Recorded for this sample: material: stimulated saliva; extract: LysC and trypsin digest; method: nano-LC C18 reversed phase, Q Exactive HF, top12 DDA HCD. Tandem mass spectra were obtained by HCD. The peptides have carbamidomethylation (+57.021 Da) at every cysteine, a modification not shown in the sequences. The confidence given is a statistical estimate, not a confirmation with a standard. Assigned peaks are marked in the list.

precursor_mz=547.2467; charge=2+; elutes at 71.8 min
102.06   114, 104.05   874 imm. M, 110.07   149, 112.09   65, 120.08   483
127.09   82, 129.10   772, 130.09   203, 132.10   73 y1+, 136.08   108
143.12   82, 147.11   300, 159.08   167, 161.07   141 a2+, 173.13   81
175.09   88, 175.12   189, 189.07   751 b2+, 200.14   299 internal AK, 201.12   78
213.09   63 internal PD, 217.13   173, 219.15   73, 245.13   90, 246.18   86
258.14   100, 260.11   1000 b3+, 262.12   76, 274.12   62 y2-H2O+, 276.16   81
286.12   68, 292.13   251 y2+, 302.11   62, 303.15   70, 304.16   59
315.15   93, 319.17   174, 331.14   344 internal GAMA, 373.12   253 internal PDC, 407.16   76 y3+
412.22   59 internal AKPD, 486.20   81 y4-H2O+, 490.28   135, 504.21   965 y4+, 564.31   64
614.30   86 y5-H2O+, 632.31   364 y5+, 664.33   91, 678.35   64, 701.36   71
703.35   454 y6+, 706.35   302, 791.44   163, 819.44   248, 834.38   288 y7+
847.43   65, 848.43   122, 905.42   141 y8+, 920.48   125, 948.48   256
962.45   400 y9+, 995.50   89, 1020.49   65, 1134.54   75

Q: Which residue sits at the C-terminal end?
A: Leucine or isoleucine, written L/I.

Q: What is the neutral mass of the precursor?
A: That works out to 1092.479 Da: (m/z − 1.00728) × 2.

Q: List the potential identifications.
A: {"MGAMAKPDCI": "99%"}

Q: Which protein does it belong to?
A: Fatty acid-binding protein 5 (FABP5, Q01469), residues 35 to 44; the same sequence is also encoded elsewhere (other genes: 1).

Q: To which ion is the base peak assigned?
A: The ion b3+ accounts for m/z 260.11: the first 3 residues (MGA), charge 1+.

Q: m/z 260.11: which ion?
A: mz=260.11; ion=b3+; description=the first 3 residues (MGA), charge 1+

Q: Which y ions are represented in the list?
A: y1, y2, y3, y4, y5, y6, y7, y8 and y9.